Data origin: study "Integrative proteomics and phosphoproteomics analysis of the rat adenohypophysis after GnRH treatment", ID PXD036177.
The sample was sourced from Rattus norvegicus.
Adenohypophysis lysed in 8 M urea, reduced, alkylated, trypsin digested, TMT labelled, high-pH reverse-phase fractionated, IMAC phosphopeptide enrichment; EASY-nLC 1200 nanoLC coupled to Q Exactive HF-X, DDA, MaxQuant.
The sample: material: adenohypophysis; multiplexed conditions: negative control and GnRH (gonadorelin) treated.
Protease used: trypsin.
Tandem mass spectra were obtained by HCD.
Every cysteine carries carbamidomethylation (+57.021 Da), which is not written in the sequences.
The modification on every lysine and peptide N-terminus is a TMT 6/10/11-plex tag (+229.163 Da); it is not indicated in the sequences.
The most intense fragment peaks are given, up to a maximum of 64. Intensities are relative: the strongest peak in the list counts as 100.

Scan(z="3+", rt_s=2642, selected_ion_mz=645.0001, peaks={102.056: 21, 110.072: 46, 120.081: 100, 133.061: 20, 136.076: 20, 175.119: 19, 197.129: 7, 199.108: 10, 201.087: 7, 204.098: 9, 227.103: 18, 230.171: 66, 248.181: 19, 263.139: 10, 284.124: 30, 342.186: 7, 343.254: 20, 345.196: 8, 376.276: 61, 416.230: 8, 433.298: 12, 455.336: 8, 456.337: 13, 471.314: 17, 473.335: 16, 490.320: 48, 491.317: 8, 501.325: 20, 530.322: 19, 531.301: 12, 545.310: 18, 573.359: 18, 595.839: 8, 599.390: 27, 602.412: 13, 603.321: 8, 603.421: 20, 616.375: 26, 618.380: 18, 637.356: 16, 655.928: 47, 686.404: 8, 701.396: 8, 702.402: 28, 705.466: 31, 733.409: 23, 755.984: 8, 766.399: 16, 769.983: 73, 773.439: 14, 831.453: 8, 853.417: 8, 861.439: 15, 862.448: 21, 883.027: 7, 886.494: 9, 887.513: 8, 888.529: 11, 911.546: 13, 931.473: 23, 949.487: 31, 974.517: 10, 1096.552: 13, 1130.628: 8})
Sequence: IQFN(deam)ESFAEM(ox)NK
Assignment confidence: 99%
Mods: deamidation on N4 and oxidation on M10
Formula: C80[13C]8H135N17[15N]2O27S
Theoretical neutral mass: 1931.9705 Da
Cleavages seen: 11 of 11
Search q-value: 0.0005
Protein match: Cytochrome c oxidase subunit 4 isoform 1, mitochondrial (Cox4i1, P10888)
Fragment ions:
102.056 → immonium E
120.081 → immonium F
230.171 → tag ion
343.254 → b(1)
376.276 → y(1)
471.314 → b(2)
490.320 → y(2)
573.359 → y(3)-CH4SO
618.380 → b(3)
637.356 → y(3)
702.402 → y(4)-CH4SO
733.409 → b(4)
766.399 → y(4)
773.439 → y(5)-CH4SO
862.448 → b(5)
931.473 → b(6)-H2O
949.487 → b(6)
1096.552 → b(7)